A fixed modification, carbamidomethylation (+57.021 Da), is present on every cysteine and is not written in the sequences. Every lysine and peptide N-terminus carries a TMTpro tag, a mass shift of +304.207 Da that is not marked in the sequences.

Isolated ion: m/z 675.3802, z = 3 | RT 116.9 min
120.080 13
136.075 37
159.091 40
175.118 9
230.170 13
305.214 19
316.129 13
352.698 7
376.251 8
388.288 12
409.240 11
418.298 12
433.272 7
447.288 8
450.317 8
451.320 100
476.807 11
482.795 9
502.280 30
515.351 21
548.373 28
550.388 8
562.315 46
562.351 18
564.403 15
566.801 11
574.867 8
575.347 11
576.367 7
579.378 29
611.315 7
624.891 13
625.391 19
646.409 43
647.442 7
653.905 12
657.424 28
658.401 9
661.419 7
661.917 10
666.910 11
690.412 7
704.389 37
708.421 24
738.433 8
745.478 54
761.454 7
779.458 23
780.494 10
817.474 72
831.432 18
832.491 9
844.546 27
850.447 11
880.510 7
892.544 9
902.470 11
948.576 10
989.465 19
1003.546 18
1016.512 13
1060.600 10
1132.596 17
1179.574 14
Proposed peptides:
1. AAQELWELAEQK, 99%
Molecular formula: C79[13C]14H148N18[15N]4O27; Calculated mass: 2023.1235 Da; Backbone bonds with an ion: 11 of 11; Protein match: Biliverdin reductase A (BLVRA, P53004); Species: Homo sapiens; Measured neutral mass: 2023.119 Da
Peak labels:
120.080 13 ?
136.075 37 ?
159.091 40 immonium W
175.118 9 ?
230.170 13 ?
305.214 19 tag ion
316.129 13 ?
352.698 7 ?
376.251 8 b1
388.288 12 ?
409.240 11 ?
418.298 12 ?
433.272 7 ?
447.288 8 b2
450.317 8 ?
451.320 100 y1
476.807 11 ?
482.795 9 ?
502.280 30 ?
515.351 21 ?
548.373 28 ?
550.388 8 ?
562.315 46 ?
562.351 18 y2-NH3
564.403 15 ?
566.801 11 ?
574.867 8 ?
575.347 11 b3
576.367 7 ?
579.378 29 y2
611.315 7 ?
624.891 13 ?
625.391 19 ?
646.409 43 ?
647.442 7 ?
653.905 12 ?
657.424 28 ?
658.401 9 ?
661.419 7 ?
661.917 10 ?
666.910 11 ?
690.412 7 y3-H2O
704.389 37 b4
708.421 24 y3
738.433 8 ?
745.478 54 ?
761.454 7 y4-H2O
779.458 23 y4
780.494 10 ?
817.474 72 b5
831.432 18 ?
832.491 9 ?
844.546 27 ?
850.447 11 ?
880.510 7 ?
892.544 9 y5
902.470 11 ?
948.576 10 ?
989.465 19 ?
1003.546 18 b6
1016.512 13 ?
1060.600 10 ?
1132.596 17 b7
1179.574 14 ?

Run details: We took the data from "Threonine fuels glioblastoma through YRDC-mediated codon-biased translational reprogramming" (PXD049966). Taxon: Homo sapiens. Conditions of this sample: strain: GSC456; material: glioblastoma stem cells; health: glioblastoma; fraction: 04. The digest was prepared with trypsin. The measurements used Orbitrap Fusion Lumos as the mass spectrometer and HCD for fragmentation.